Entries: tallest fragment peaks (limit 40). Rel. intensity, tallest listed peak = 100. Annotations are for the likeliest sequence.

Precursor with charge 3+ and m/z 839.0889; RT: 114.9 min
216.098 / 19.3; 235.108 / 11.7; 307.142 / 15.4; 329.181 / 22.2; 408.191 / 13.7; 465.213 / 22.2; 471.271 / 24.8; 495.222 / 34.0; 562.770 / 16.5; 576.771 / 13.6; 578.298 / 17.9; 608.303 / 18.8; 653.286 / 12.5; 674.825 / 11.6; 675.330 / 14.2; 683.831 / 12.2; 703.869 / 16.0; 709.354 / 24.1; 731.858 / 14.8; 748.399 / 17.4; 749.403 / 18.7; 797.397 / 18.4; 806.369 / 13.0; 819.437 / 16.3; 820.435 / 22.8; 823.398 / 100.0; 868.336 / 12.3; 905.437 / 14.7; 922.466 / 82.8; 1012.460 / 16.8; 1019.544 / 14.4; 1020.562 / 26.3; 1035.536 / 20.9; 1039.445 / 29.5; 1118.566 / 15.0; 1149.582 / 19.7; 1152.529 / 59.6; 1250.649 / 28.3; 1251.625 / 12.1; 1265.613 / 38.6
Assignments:
- 823.398: y7+
- 922.466: y8+
- 1152.529: b9+
- 1265.613: b10+
- 495.222: y4+
- 1039.445: b8+
- 1250.649: y11+
- 709.354: y6+
- 329.181: ITN internal
- 1035.536: y9+
- 1149.582: y10+
- 216.098: TN internal
- 608.303: y5+
- 797.397: b13++
- 307.142: y2+
- 731.858: b12-H2O++
- 905.437: y8-NH3+
- 675.330: b11-NH3++
- 408.191: y3+
- 576.771: b9++
- 806.369: y7-NH3+
- 683.831: b11++
- 235.108: b2+
- 674.825: b11-H2O++
Assignment: FSEFERNELITNLVNTLSTC[Carbamidomethyl]K
P(correct): 0.99
Formula: C109H175N29O37S
Calculated mass: 2514.2424 Da
Mass error: +1.0 ppm
Explained intensity: 70%
Bond coverage: 13 of 20
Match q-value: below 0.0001
Protein: Catalase (BATR1942_17275, A0ABM5M2Q5)
Location: 467-487
Species: Bacillus atrophaeus
Measured neutral mass: 2514.245 Da
Order not shown by the fragments: F1-S2, E3-E8, C20-K21

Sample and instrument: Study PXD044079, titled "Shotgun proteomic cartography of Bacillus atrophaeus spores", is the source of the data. The specimen is from Bacillus atrophaeus ATCC 9372. Protease: trypsin. Instrument of acquisition: Q Exactive HF.